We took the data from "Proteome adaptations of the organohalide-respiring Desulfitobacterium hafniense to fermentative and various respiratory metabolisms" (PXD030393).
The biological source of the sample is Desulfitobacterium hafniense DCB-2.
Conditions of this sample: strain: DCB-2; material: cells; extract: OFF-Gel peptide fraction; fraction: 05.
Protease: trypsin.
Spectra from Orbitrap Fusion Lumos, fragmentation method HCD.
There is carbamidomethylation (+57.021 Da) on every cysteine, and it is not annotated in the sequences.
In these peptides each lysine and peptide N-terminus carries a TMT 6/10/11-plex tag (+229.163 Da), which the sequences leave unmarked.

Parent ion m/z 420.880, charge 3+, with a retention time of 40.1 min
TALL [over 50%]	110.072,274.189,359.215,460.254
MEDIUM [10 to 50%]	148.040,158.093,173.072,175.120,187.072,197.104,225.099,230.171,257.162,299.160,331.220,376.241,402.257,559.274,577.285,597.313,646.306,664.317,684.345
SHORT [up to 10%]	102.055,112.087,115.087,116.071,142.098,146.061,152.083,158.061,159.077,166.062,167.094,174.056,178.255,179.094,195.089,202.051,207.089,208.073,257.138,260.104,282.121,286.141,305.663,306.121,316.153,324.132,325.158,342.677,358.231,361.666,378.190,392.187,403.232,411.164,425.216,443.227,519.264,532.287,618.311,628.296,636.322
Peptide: EW(+31.99)SHGEVR [probable, 90%]
Modifications: dioxidation on W2; Chemical formula: C51[13C]4H82N15[15N]O18; Monoisotopic mass: 1259.6098 Da; Backbone bonds with an ion: 7 of 7; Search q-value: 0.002; Source protein: DNA-directed RNA polymerase subunit beta' (rpoC, Q250N9); Taxon: Desulfitobacterium hafniense; Neutral mass: 1259.618 Da; Residues the ladder does not order: none
Identified fragments:
102.055 immonium E
110.072 immonium H
112.087 immonium R-NH3
158.093 y1-NH3
159.077 internal GE-CO
167.094 internal HG-CO
175.120 y1
187.072 internal GE
195.089 internal HG
197.104 internal SH-CO
207.089 internal SH-H2O
225.099 internal SH
230.171 intact tag
257.162 y2-NH3
274.189 y2
282.121 internal SHG
286.141 internal GEV
299.160 y5(2+)
306.121 internal HGE-H2O
324.132 internal HGE
331.220 a1
342.677 y6(2+)
359.215 b1
392.187 b4-H2O(2+)
403.232 y3
411.164 internal SHGE
443.227 y4-NH3
460.254 y4
559.274 b2-H2O
577.285 b2
597.313 y5
636.322 a3
646.306 b3-H2O
664.317 b3
684.345 y6